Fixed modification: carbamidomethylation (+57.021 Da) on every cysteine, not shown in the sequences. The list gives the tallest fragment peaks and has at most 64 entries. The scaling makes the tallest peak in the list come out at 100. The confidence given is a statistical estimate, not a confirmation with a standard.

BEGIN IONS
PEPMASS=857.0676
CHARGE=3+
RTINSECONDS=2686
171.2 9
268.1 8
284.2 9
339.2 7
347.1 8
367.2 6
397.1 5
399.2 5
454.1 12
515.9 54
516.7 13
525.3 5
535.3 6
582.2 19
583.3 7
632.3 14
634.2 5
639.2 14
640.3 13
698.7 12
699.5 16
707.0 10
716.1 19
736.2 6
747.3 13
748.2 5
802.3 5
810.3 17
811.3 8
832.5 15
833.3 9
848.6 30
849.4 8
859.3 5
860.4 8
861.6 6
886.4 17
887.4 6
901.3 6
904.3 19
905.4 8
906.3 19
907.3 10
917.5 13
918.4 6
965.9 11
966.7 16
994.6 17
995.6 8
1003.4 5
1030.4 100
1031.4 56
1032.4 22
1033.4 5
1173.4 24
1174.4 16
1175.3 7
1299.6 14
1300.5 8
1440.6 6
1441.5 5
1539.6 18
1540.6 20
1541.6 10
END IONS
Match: GPP(ox)GEQGPP(ox)GPP(ox)GPP(ox)GVP(ox)GIDGIDGDR
Est. probability: 0.55
Other contenders: GP(ox)PGEQGPP(ox)GPP(ox)GPP(ox)GVP(ox)GIDGIDGDR - 0.15; another sequence or form - 0.30
The fragments leave the site open.
Observed mass: 2568.181 Da
Peak assignments, assuming the first:
268.1 b3
347.1 y3
454.1 b5
515.9 y10++
582.2 b6
583.3 b6 isotope
632.3 y6
639.2 b7
698.7 y14++
736.2 b8
747.3 y7
748.2 y7 isotope
832.5 y17++
849.4 b9
860.4 y8
906.3 b10
907.3 b10 isotope
917.5 y9 or y19++
965.9 y20++
994.6 y21++
1003.4 b11
1030.4 y10
1031.4 y10 isotope
1173.4 b13
1174.4 b13 isotope
1299.6 y13
1300.5 y13 isotope
1440.6 b16
1441.5 b16 isotope
1539.6 b17
1540.6 b17 isotope

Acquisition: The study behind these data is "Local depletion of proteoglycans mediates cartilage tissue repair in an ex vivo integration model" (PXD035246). This sample is of Sus scrofa domesticus origin. Sample details: material: articular cartilage explant; medium: SILAC DMEM with 10% dialyzed FBS, heavy arginine and lysine. Proteins were subjected to digestion with trypsin. Spectra were recorded on Orbitrap Fusion Lumos using HCD fragmentation. The fragment scans are low resolution (about ±0.5 m/z).